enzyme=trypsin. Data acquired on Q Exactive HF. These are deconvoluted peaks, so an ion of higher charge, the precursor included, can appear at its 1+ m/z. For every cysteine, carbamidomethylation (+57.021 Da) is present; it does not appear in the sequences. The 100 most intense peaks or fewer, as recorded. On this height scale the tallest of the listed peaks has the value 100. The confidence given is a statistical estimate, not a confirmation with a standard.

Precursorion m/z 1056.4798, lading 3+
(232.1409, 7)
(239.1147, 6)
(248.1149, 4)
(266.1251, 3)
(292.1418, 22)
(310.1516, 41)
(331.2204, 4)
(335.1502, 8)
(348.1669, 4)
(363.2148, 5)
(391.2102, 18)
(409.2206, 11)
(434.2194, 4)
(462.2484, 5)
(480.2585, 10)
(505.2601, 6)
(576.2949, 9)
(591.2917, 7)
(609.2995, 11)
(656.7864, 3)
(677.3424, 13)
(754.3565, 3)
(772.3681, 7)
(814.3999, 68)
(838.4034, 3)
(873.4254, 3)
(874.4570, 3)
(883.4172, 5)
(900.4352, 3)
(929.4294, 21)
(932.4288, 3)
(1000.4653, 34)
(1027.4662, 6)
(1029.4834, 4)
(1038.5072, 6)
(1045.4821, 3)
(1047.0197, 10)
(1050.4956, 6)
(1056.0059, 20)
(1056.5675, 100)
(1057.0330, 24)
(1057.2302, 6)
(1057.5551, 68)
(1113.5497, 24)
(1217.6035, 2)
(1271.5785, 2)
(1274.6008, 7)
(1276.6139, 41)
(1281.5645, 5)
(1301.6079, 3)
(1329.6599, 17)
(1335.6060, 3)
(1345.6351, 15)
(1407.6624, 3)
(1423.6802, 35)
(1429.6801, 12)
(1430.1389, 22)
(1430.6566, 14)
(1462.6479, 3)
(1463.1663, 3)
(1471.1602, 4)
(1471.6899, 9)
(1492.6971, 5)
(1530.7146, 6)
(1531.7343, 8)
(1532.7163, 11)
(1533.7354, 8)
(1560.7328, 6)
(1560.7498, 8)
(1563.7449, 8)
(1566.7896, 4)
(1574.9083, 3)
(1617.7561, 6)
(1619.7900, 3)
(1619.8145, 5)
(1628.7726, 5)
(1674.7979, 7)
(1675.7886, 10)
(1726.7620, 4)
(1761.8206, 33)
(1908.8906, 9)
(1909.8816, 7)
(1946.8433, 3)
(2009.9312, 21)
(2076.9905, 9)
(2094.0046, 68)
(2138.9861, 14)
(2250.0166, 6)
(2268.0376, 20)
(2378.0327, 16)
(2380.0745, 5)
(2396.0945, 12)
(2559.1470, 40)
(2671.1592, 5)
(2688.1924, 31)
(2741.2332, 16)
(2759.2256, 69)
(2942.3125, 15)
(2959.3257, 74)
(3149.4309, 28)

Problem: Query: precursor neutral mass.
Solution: By the relation M = (m/z − 1.00728) × 3, M is 3166.418 Da.

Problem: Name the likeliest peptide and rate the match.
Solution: AHTVAEYQEETFSGGHFYLADHTAAVCR
How sure: almost certain

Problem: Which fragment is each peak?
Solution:
2959.3257: y26+
2759.2256: y24+
814.3999: y7+
1276.6139: y11+
310.1516: b3+
2559.1470: y22+
1423.6802: y12+
1000.4653: y9+
1761.8206: y16+
2688.1924: y23+
1113.5497: y10+
292.1418: b3-H2O+
929.4294: y8+
2009.9312: y18+
2268.0376: y20+
391.2102: b4-H2O+
2741.2332: y24-H2O+
2942.3125: y26-NH3+
2138.9861: y19+
677.3424: y6+
2396.0945: y21+
409.2206: b4+
609.2995: b6+
480.2585: b5+
1675.7886: y15+ isotope
576.2949: y5+
1908.8906: y17+
335.1502: y2+
772.3681: b7+
591.2917: b6-H2O+
1674.7979: y15+
1909.8816: y17+ isotope
1617.7561: y14+
505.2601: y4+
239.1147: int(HT)
2250.0166: y20-H2O+
1560.7328: y13+
462.2484: b5-H2O+
2671.1592: y23-NH3+
1471.1602: y26-H2O++
1726.7620: b16-H2O+
434.2194: y3+
900.4352: b8+
1335.6060: y23-H2O++
754.3565: b7-H2O+
1271.5785: y22-NH3++

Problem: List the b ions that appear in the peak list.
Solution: b3, b4, b5, b6, b7 and b8.

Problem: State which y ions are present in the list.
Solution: y2, y3, y4, y5, y6, y7, y8, y9, y10, y11, y12, y13, y14, y15, y16, y17, y18, y19, y20, y21, y22, y23, y24 and y26.